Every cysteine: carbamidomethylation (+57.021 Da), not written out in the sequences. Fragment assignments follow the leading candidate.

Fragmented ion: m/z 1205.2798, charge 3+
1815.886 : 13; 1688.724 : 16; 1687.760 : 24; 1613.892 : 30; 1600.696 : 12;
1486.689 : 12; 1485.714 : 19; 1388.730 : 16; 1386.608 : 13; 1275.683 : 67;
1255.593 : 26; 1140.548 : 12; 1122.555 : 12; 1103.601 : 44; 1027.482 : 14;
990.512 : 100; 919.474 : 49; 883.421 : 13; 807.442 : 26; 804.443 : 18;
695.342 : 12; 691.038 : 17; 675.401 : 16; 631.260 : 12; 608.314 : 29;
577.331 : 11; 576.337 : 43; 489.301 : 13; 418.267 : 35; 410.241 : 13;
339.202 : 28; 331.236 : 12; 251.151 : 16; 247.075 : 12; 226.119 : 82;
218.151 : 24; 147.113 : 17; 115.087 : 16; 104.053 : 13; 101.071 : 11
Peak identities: none made
ID: no reliable match
Precursor neutral mass: 3612.818 Da

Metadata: Digest: trypsin. Instrument | Q Exactive.